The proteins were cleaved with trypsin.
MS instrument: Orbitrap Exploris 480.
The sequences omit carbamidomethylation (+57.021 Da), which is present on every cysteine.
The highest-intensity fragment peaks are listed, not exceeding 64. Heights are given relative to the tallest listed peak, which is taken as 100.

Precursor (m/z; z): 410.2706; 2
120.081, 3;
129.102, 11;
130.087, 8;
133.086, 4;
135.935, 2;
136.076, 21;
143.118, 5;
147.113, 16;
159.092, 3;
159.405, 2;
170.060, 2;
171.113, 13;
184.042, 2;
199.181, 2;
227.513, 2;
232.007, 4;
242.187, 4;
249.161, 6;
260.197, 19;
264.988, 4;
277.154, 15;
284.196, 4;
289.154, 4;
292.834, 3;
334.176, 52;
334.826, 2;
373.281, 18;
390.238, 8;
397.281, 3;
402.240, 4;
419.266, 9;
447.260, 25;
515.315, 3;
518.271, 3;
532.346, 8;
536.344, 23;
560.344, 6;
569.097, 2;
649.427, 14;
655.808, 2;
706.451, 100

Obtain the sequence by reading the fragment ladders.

The precursor at m/z 410.2706 with charge 2+ has a neutral mass of 818.527 Da.

y series, C-terminal residue first, counted from water plus a proton (19.018):
y1 147.113: +128.095 = K
y2 260.197: +113.084 = L/I
y3 373.281: +113.084 = L/I
y4 536.344: +163.063 = Y
y5 649.427: +113.083 = L/I
y6 706.451: +57.024 = G
Last y -> MH+ (whole peptide): 113.08 = L/I

Series: b; read from: N-terminus; start: a proton (1.007):
b2 171.113: +170.106 = a gap that could be A + V, or G + L/I
b3 284.196: +113.083 = L/I
b4 447.260: +163.064 = Y
b5 560.344: +113.084 = L/I
Step from the last b ion to MH+ less water: 241.18 = a gap that could be K + L/I

The matching peptide is IGLYLLK; 818.527 Da is its calculated mass. The masses do not tell L from I, so that choice is not read from the ladders.

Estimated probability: 99%
Interpreted peaks:
147.113 → y1
260.197 → y2
373.281 → y3
536.344 → y4
649.427 → y5
706.451 → y6
171.113 → b2
284.196 → b3
447.260 → b4
560.344 → b5
129.102 → y1-H2O
130.087 → y1-NH3
242.187 → y2-H2O
143.118 → a2
419.266 → a4
532.346 → a5
249.161 → int(LY-CO)
277.154 → int(LY)
334.176 → int(GLY)
390.238 → int(LYL)
136.076 → imm. Y